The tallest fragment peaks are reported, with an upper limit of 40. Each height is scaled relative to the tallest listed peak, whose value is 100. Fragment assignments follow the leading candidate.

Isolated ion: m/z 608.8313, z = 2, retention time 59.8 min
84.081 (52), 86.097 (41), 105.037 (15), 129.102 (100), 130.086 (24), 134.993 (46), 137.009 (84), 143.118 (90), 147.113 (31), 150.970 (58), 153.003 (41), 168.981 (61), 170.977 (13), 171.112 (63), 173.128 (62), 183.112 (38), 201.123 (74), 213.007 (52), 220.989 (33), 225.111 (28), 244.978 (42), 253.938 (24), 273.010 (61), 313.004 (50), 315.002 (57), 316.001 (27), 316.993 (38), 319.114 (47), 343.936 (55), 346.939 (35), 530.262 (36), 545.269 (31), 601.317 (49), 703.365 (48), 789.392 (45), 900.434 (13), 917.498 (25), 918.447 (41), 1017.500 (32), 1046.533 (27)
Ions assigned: [(147.113, "y1 +K"), (703.365, "y6"), (917.498, "y8 +TL"), (1046.533, "y9 +E"), (171.112, "b2 +AV"), (129.102, "y1-H2O"), (130.086, "y1-NH3"), (143.118, "a2"), (84.081, "imm K-NH3"), (86.097, "imm L/I")]
Ranking:
#1 AVETLNQLNSK (confidence 90%)
Modifications: none | Molecular formula: C51H89N15O19 | Monoisotopic mass: 1215.6459 Da | Precursor error: +1.8 ppm | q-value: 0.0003 | Measured neutral mass: 1215.648 Da | Order not shown by the fragments: A1-V2, T4-L5, N6-S10

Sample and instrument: Species in the dataset: Macaca mulatta and Rattus norvegicus. Sample conditions: material: dorsolateral prefrontal cortex; time: 19.5 years of age; age group: aged, low tau phosphorylation; extract: heat-stable fraction, total lysate (unenriched). The proteins had been digested by trypsin. MS instrument: Q Exactive.